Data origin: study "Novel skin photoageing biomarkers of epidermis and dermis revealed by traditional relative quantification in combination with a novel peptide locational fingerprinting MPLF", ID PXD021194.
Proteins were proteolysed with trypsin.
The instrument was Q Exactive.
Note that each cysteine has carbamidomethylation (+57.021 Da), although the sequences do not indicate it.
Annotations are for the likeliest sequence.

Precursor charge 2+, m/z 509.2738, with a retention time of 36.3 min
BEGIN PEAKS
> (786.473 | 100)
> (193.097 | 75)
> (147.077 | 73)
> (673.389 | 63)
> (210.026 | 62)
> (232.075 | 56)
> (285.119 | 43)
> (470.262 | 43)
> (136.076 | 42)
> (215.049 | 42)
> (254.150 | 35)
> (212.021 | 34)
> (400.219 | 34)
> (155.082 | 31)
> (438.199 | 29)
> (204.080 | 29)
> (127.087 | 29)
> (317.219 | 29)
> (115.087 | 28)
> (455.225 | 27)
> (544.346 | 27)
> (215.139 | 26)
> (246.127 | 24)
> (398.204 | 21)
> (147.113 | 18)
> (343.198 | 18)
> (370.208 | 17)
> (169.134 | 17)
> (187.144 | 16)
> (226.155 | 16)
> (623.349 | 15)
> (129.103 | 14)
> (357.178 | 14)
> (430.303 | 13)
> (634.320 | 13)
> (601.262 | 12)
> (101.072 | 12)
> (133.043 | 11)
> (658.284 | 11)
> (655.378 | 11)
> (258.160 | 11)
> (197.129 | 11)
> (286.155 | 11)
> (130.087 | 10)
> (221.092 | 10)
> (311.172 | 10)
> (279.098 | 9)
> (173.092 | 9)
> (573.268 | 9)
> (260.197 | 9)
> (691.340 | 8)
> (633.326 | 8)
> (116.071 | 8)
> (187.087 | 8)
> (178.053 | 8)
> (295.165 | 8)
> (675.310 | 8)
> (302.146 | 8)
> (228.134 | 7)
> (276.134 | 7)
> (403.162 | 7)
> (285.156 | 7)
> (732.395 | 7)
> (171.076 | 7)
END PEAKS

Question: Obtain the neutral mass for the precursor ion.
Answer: Multiplying (m/z − 1.00728) by 2 gives a neutral mass of 1016.533 Da.

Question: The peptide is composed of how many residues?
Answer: 9 residues long.

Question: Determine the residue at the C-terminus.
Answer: K = lysine.

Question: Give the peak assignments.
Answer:
129.10 → y1-H2O
130.09 → y1-NH3
133.04 → imm(C(cam))
147.11 → y1
204.08 → a2
232.08 → b2
260.20 → y2
285.16 → int NLG
317.22 → y3
357.18 → int LEN
403.16 → int CLE
430.30 → y4
470.26 → int LENL
544.35 → y5
655.38 → y6-H2O
673.39 → y6
786.47 → y7

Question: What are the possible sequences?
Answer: ACLENLGLK 99%

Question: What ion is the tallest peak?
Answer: The signal at m/z 786.473 corresponds to y7, namely the last 7 residues (LENLGLK), charge 1+.

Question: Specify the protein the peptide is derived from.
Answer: Serpin B5 (SERPINB5, P36952), residues 286 to 294.

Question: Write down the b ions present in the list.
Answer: b2.

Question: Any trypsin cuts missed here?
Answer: It has none.